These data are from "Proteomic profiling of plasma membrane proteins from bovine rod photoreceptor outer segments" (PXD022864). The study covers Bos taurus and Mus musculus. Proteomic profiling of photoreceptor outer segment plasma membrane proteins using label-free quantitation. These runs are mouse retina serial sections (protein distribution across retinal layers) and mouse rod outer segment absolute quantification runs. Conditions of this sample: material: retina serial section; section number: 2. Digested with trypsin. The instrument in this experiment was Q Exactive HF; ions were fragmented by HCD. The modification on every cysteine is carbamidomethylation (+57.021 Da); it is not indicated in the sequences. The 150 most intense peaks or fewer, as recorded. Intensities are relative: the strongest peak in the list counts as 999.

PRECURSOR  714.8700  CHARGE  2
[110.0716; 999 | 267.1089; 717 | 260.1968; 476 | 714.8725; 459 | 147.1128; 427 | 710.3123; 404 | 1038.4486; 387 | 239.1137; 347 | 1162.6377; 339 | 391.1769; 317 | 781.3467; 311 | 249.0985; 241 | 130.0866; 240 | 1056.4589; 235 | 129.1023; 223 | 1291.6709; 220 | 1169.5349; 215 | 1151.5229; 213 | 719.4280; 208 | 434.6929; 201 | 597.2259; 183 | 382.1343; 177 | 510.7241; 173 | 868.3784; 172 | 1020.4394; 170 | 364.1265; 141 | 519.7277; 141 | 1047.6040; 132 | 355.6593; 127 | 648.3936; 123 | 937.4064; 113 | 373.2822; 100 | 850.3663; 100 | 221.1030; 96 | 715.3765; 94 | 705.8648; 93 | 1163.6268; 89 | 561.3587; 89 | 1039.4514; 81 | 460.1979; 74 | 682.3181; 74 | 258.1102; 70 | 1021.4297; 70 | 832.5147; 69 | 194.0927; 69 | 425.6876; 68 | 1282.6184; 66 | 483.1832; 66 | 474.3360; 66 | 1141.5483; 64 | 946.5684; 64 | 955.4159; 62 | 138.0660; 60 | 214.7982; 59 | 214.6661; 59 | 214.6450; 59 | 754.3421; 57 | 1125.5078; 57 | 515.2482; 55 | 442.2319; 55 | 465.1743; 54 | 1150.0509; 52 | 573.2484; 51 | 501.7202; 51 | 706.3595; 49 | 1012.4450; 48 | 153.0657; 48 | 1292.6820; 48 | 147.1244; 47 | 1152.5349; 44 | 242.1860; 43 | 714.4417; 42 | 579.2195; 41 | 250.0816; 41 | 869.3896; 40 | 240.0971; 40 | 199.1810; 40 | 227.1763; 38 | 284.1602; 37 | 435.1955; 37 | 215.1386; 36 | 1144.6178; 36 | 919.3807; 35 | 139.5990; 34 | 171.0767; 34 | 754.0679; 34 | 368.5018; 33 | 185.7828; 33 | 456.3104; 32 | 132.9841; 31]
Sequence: HEDTNLASSTIIK
Chance of being right: 99%
Mass error: -0.1 ppm; Share of listed intensity explained: 82%; Backbone bonds with an ion: 12 of 12; Observed mass: 1427.725 Da; Residues whose order the peaks leave open: none
Assigned peaks: 110.0716 -> imm. H | 267.1089 -> b2 | 260.1968 -> y2 | 714.8725 -> precursor++ | 147.1128 -> y1 | 710.3123 -> b6 | 1038.4486 -> b10-H2O | 239.1137 -> a2 | 1162.6377 -> y11 | 391.1769 -> b7++ | 781.3467 -> b7 | 249.0985 -> b2-H2O | 130.0866 -> y1-NH3 | 1056.4589 -> b10 | 129.1023 -> y1-H2O | 1291.6709 -> y12 | 1169.5349 -> b11 | 1151.5229 -> b11-H2O | 719.4280 -> y7 | 434.6929 -> b8++ | 597.2259 -> b5 | 382.1343 -> b3 | 868.3784 -> b8 | 364.1265 -> b3-H2O | 519.7277 -> b10-H2O++ | 1047.6040 -> y10 | 355.6593 -> b6++ | 648.3936 -> y6 | 937.4064 -> b9-H2O | 373.2822 -> y3 | 850.3663 -> b8-H2O | 715.3765 -> precursor++ 13C | 705.8648 -> precursor-H2O++ | 561.3587 -> y5 | 1039.4514 -> b10-H2O 13C | 682.3181 -> a6 | 832.5147 -> y8 | 425.6876 -> b8-H2O++ | 1282.6184 -> b12 | 483.1832 -> b4 | 1141.5483 -> a11 | 955.4159 -> b9 | 465.1743 -> b4-H2O | 1292.6820 -> y12 13C | 1152.5349 -> b11-H2O 13C | 242.1860 -> y2-H2O | 579.2195 -> b5-H2O | 869.3896 -> b8 13C | 199.1810 -> internal-II-CO | 227.1763 -> internal-II | 435.1955 -> b8++ 13C | 215.1386 -> internal-TI | 1144.6178 -> y11-H2O